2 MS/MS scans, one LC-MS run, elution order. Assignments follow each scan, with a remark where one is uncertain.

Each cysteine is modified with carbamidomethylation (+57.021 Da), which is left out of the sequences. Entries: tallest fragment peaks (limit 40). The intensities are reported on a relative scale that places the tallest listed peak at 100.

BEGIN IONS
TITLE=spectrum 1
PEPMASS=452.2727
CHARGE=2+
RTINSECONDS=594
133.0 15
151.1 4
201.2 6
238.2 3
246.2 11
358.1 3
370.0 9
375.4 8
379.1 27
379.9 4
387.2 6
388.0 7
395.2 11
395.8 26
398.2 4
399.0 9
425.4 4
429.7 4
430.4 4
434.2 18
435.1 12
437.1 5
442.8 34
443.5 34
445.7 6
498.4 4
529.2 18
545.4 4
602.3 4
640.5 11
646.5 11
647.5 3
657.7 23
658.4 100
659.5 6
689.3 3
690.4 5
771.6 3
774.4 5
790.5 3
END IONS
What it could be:
* LK(+4)EYQSK(+4)	secure
What each peak is:
m/z 151.1: y1
m/z 238.2: y2
m/z 529.2: y4
m/z 658.4: y5
m/z 790.5: y6
m/z 395.8: y6(2+)
m/z 246.2: b2
m/z 375.4: b3
m/z 133.0: y1-H2O
m/z 640.5: y5-H2O
m/z 358.1: b3-NH3
m/z 443.5: precursor-H2O(2+)
m/z 659.5: y5 13C

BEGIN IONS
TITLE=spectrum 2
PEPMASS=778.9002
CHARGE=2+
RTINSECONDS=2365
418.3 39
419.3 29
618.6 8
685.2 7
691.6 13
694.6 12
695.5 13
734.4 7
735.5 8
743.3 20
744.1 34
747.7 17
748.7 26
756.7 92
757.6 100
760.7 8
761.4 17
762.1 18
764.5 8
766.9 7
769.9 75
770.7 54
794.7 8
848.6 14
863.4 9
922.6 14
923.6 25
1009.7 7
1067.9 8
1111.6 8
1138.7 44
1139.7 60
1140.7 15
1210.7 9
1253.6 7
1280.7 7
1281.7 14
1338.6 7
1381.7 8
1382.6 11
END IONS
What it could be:
* TGYGVREVFEAATR selected as M+1	favoured
What each peak is:
m/z 418.3: y4
m/z 694.6: y6
m/z 922.6: y8
m/z 1009.7: b9
m/z 1138.7: b10
m/z 1280.7: b12
m/z 1381.7: b13
m/z 691.6: b13(2+)
m/z 735.5: a7
m/z 769.9: precursor-H2O(2+)

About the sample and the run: The sample analysed here came from Saccharomyces cerevisiae. The study asks how nitrite-derived reactive nitrogen species impair yeast ethanol fermentation, focusing on tyrosine nitration of pyruvate decarboxylase Pdc1. For proteomics, a SILAC design was used: light-labelled untreated cells and heavy-labelled cells treated with 1 mM acidified nitrite for 1 h were mixed, separated by SDS-PAGE, and the gel slices were digested and analysed to find nitrated or aminotyrosine peptides. Sample details: material: whole cells; medium: SD medium pH 4.0 with arginine and lysine; time: 1 h; extract: SDS-PAGE gel slice, trypsin digest; silac mix: light untreated control and heavy 1 mM NaNO2. The protein sample was treated with trypsin for digestion. The spectra come from LTQ Orbitrap, and fragmentation was by CID. The fragment scans are low resolution (about ±0.5 m/z).